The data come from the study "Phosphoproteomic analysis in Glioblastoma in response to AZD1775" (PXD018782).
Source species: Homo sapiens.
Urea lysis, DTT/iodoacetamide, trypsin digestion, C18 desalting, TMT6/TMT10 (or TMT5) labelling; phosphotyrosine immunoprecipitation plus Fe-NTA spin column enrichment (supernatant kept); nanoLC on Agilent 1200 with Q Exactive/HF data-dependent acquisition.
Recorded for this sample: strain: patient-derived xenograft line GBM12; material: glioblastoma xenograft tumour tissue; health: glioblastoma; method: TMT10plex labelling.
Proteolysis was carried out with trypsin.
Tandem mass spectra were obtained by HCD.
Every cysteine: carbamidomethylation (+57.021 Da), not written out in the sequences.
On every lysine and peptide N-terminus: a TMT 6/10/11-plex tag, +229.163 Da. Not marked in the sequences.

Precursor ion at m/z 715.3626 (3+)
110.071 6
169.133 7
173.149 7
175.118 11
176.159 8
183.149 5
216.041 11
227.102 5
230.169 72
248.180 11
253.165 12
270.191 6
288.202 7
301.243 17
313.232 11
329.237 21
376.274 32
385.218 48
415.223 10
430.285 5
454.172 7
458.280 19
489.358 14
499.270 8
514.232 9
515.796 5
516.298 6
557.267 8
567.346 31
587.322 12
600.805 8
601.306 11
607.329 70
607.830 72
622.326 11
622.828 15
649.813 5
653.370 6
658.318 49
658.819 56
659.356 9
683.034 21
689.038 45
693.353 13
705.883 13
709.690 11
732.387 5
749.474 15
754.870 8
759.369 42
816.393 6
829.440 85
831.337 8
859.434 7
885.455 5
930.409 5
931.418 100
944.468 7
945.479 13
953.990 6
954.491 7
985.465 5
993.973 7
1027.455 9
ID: VEEGDGDIRDPY(ph)LK (99%)
Molecular formula: C85[13C]8H149N20[15N]2O33P
Calculated mass: 2143.0604 Da
Mass error: +2.6 ppm
Matched intensity: 68%
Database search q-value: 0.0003
Source protein: Adenylate cyclase type 2 (ADCY2, Q08462)
Protein positions: 441-454
Annotation: 216.041 immonium Y(ph) | 230.169 cleaved tag | 270.191 IR internal | 301.243 a1 | 329.237 b1 | 376.274 y1 | 385.218 DIR internal | 415.223 y4++ | 430.285 a2 | 454.172 PY(ph)L internal | 458.280 b2 | 489.358 y2 | 587.322 b3 | 600.805 b9++ | 601.306 b9++ 13C | 607.329 y7++ | 607.830 y7++ 13C | 658.318 b10++ | 658.819 b10++ 13C | 693.353 y9++ | 709.690 precursor-NH3+++ | 732.387 y3 | 759.369 b5 | 816.393 b6 | 829.440 y4 | 931.418 b7 | 944.468 y5